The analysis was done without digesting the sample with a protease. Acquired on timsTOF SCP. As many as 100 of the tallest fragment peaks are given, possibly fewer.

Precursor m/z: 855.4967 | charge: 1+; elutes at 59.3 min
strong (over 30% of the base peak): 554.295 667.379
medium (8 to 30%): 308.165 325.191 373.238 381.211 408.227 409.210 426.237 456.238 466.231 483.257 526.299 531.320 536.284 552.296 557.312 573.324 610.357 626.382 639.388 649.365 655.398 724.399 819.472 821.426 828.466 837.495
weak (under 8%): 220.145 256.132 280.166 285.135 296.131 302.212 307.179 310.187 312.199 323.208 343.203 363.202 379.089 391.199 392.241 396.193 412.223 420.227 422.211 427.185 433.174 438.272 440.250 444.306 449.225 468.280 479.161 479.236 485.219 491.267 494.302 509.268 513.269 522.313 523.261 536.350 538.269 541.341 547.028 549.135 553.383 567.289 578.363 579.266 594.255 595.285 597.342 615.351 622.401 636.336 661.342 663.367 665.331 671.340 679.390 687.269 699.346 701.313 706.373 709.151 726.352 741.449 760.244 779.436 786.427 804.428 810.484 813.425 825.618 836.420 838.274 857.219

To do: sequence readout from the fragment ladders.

At charge 1+, a precursor m/z of 855.4967 gives a neutral mass of 854.489 Da.

y ions read from the C-terminal end; the starting point is water plus a proton (19.018):
y 302.212: +283.194 = a gap, not read here
y 373.238: +71.026 = A
y 531.320: +158.082 = a mass that would fit A + S, or G + T
y 741.449: +210.129 = a mass that would fit L/I + P
Remaining mass between the last y ion and MH+: 114.05 = N

b series | from N-terminus | start H+ (1.007):
b 325.191: +324.184 = a gap, not read here
b 426.237: +101.046 = T
b 483.257: +57.020 = G
b 554.295: +71.038 = A
b 667.379: +113.084 = L/I
b 724.399: +57.020 = G
Difference between MH+ less water and the last b ion: 113.09 = L/I

From these steps alone: N<gap 210.129>TGALGL. L is written for L/I.

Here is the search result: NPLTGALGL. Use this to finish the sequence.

- PL: calculated 210.137, observed 210.129
The whole peptide comes to 854.486 Da, against 854.489 measured.

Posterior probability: 0.99
Identified fragments: 302.212 y3, 325.191 b3, 343.203 internal LTGA, 373.238 y4, 408.227 b4-H2O, 409.210 b4-NH3, 426.237 b4, 440.250 internal PLTGA, 466.231 b5-NH3, 483.257 b5, 526.299 a6, 531.320 y6, 536.284 b6-H2O, 554.295 b6, 626.382 y7-H2O, 639.388 a7, 649.365 b7-H2O, 667.379 b7, 706.373 b8-H2O, 724.399 b8, 741.449 y8, 837.495 precursor-H2O